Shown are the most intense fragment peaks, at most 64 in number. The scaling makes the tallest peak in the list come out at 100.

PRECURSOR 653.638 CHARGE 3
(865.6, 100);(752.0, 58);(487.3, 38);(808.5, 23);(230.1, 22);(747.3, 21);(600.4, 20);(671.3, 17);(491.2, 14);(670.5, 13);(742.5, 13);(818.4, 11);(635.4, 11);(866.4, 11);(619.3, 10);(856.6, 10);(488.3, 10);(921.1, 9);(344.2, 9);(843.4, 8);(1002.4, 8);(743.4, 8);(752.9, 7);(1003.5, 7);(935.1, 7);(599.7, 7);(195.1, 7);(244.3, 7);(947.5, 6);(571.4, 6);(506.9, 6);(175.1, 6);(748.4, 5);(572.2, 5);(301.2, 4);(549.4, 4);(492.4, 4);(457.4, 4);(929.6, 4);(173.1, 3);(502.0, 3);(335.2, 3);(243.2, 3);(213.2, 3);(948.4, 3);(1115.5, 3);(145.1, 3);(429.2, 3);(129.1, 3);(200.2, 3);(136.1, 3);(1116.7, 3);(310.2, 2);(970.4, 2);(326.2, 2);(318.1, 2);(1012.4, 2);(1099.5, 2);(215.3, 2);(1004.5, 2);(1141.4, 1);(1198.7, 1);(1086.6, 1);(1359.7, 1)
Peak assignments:
* 175.1 = y1
* 335.2 = y2
* 491.2 = y4
* 619.3 = y5
* 310.2 = y5^2
* 747.3 = y7
* 818.4 = y8
* 947.5 = y9
* 670.5 = y12^2
* 752.0 = y13^2
* 808.5 = y14^2
* 865.6 = y15^2
* 929.6 = y16^2
* 230.1 = b2
* 344.2 = b3
* 457.4 = b4
* 1012.4 = b8
* 506.9 = b8^2
* 1141.4 = b9
* 571.4 = b9^2
* 635.4 = b11^2
* 318.1 = y2-17
* 856.6 = y15-18^2
* 326.2 = b3-18
* 136.1 = imm. Y
* 492.4 = y4 M+1
* 748.4 = y7 M+1
* 948.4 = y9 M+1
Peptide candidates:
1. TQNIYELQEAGAQGVC[Carbamidomethyl]R with a sodium ion in place of a proton (+21.982 Da) (unlocalised) (prob. 0.90)

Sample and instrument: Species sampled: Danio rerio. Sample details: material: extracellular vesicles. Proteins were subjected to digestion with trypsin. The spectra come from LTQ Orbitrap, and fragmentation was by HCD. Expect fragment mass errors of up to 0.5 m/z.